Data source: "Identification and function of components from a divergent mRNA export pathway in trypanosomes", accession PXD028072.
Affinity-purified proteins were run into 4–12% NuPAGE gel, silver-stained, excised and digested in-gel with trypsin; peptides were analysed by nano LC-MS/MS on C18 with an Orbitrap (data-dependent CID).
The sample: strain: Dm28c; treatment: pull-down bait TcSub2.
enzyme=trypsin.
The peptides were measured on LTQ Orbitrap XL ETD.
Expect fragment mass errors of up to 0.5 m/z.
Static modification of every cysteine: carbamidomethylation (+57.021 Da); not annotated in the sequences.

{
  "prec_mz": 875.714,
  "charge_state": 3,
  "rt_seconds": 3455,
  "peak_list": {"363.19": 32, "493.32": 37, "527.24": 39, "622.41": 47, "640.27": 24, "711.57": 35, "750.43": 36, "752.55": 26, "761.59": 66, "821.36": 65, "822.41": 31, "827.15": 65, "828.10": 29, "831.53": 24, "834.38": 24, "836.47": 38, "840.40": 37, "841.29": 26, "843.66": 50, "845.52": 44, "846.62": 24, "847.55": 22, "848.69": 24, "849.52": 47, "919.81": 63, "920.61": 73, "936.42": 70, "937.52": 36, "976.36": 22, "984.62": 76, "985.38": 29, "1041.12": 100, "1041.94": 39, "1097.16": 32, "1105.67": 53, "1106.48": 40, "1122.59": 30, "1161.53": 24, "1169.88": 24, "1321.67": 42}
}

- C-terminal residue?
  R (arginine).

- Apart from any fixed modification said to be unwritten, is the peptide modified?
  Modifications to report: none.

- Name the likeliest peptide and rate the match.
  ESAQELEDAMRDQWDAQEGGGFR [high, 99%]

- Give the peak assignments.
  {"y5": 493.32, "b5-18": 527.24, "y6": 622.41, "b6-18": 640.27, "y7": 750.43, "b13^2 or y13-18^2": 752.55, "y13^2": 761.59, "y8": 821.36, "y8+i": 822.41, "y14^2": 827.15, "b14^2": 845.52, "y16^2": 919.81, "y9": 936.42, "y9+i": 937.52, "y17^2": 984.62, "y18^2": 1041.12, "y19^2": 1105.67, "y10": 1122.59, "y20^2": 1169.88}

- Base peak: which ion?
  The ion observed at m/z 1041.12 is y18^2. It represents the last 18 residues (LEDAMRDQWDAQEGGGFR), charge 2+.

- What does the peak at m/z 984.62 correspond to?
  The peak at m/z 984.62 belongs to y17^2, i.e. the last 17 residues (EDAMRDQWDAQEGGGFR), charge 2+.

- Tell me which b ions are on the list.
  b14.

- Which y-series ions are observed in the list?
  y5, y6, y7, y8, y9, y10, y13, y14, y16, y17, y18, y19 and y20.